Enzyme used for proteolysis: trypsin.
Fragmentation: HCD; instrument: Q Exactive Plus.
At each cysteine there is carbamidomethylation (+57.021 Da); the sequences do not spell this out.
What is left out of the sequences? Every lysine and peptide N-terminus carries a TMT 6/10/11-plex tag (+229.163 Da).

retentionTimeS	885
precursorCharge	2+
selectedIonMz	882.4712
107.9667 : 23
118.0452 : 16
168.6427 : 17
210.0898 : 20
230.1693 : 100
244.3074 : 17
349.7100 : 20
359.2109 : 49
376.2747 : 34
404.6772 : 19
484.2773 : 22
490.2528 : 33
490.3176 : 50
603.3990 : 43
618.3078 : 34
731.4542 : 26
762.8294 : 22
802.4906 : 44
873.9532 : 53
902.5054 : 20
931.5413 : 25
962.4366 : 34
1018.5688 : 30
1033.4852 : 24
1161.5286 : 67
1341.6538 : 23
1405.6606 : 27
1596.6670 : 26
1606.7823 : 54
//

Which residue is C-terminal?
Lysine (K)

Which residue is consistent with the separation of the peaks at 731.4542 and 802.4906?
The difference is 71.0364, which corresponds to alanine (A), residue mass 71.0371.

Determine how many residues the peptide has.
It has 11 residues.

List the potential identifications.
EMQQSEAQINK, probability 99%

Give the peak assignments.
230.1693 is whole tag | 359.2109 is b(1) | 376.2747 is y(1) | 490.2528 is b(2) | 490.3176 is y(2) | 603.3990 is y(3) | 618.3078 is b(3) | 731.4542 is y(4) | 802.4906 is y(5) | 873.9532 is parent-17^2 | 931.5413 is y(6) | 962.4366 is b(6) | 1018.5688 is y(7) | 1033.4852 is b(7) | 1161.5286 is b(8)

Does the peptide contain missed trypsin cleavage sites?
Count: 0.

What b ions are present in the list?
b1, b2, b3, b6, b7 and b8.